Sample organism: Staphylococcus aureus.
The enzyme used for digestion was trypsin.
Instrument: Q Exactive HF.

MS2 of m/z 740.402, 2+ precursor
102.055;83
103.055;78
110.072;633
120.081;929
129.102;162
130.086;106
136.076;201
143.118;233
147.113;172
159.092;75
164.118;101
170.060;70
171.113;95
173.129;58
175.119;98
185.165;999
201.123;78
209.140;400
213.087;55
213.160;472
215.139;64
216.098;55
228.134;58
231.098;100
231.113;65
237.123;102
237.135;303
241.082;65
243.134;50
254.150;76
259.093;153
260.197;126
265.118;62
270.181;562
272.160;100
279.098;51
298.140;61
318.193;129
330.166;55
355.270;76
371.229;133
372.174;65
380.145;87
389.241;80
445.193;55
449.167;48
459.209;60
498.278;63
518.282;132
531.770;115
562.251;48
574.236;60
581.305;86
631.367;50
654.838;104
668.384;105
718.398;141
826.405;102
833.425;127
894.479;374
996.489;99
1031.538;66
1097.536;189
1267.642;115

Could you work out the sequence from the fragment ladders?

Precursor neutral mass is 1478.789 Da (m/z 740.402, charge state 2+).

y fragments, read from the C-terminus, starting with one water and one proton (19.018):
y1 147.113: +128.095 = K
y2 260.197: +113.084 = L/I
y3 389.241: +129.044 = E
y4 518.282: +129.041 = E
y5 631.367: +113.085 = L/I
y6 718.398: +87.031 = S
y7 833.425: +115.027 = D
y8 996.489: +163.064 = Y
y9 1097.536: +101.047 = T
y11 1267.642: +170.106 = a gap that may be A + V, or G + L/I (this step gives no order)
End of the y ladder to MH+: 212.15 = a gap that may be L/I + V (this step gives no order)

b series | from N-terminus | start H+ (1.007):
b2 213.160: +212.153 = a gap that may be L/I + V (this step gives no order)
b3 270.181: +57.021 = G

Between the cleavages of b 270.181 and y 1097.536, by the precursor mass: 113.09 = L/I

From these steps alone: (212.153 Da)GLTYDSLEELK. L = Leu or Ile.

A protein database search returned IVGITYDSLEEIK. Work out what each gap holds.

The gap of 212.153 is IV, calculated 212.152.
The peptide's calculated mass is 1478.787 Da.

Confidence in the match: 99%
Assignments:
m/z 185.165: a2
m/z 270.181: b3
m/z 213.160: b2
m/z 136.076: imm. Y
m/z 1097.536: y9
m/z 147.113: y1
m/z 129.102: y1-H2O
m/z 718.398: y6
m/z 371.229: y3-H2O
m/z 518.282: y4
m/z 833.425: y7
m/z 260.197: y2
m/z 1267.642: y11
m/z 130.086: y1-NH3
m/z 272.160: int GIT
m/z 996.489: y8
m/z 380.145: int TYD
m/z 102.055: imm. E
m/z 389.241: y3
m/z 254.150: int GIT-H2O
m/z 372.174: int LEE
m/z 459.209: int SLEE
m/z 330.166: int SLE
m/z 445.193: int DSLE
m/z 631.367: y5